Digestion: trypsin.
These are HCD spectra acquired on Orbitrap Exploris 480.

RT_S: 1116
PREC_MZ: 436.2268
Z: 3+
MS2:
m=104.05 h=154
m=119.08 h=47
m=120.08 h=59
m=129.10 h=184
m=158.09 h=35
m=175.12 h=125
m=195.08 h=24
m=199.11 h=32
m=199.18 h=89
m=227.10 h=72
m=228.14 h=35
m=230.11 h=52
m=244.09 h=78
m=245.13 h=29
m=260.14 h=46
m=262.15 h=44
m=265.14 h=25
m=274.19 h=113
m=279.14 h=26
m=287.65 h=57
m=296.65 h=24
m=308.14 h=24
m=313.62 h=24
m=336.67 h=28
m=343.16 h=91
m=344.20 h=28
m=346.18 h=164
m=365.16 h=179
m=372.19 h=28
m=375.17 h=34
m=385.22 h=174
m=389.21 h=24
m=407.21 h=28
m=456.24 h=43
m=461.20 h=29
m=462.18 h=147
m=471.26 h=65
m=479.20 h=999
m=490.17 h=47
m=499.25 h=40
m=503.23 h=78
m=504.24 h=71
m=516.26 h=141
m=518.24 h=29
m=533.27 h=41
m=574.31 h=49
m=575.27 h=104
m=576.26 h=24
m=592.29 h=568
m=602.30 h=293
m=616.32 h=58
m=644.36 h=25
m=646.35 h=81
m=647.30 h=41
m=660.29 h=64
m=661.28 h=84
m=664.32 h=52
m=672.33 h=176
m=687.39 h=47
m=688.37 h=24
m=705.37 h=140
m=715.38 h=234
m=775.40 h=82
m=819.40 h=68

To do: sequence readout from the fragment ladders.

Neutral precursor mass: 1305.659 Da, from m/z 436.2268 at charge 3+.

y fragments, read from the C-terminus, starting with one water and one proton (19.018):
y1 175.12: +156.10 = R
y2 262.15: +87.03 = S
y3 365.16: +103.01 = C
y4 479.20: +114.04 = N
y5 592.29: +113.09 = L/I
y6 705.37: +113.08 = L/I
Intact peptide (MH+) less the final y ion: 601.30 = a stretch that the mass alone does not identify

b series read N-terminus first; origin at a proton (1.007):
b2 260.14: +259.13 = a gap that fits K + M (order open)
b3 375.17: +115.03 = D
b(n) 503.23: +128.06 = a gap that fits Q, or A + G (order open)
b(n) 602.30: +99.07 = V
b(n) 715.38: +113.08 = L/I

Reading, N- to C-terminus: (259.13 Da)D(128.06 Da)VLLNCSR (unresolved stretches are given as masses). L is written for L/I.

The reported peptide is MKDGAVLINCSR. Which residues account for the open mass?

The gap of 259.13 is MK, calculated 259.135.
The gap of 128.06 is GA, calculated 128.059.
Total: 1305.653 Da calculated, 1305.659 Da from the precursor.

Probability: 0.98
Peak identities: 104.05 is imm(M), 158.09 is y1-17, 175.12 is y1, 228.14 is internal IN, 244.09 is internal DGA, 245.13 is y2-17, 260.14 is b2, 262.15 is y2, 296.65 is y5(2+), 343.16 is internal DGAV, 365.16 is y3, 372.19 is internal KDGA, 375.17 is b3, 461.20 is y4-18, 462.18 is y4-17, 479.20 is y4, 503.23 is b5, 592.29 is y5, 602.30 is b6, 687.39 is a7, 705.37 is y6, 715.38 is b7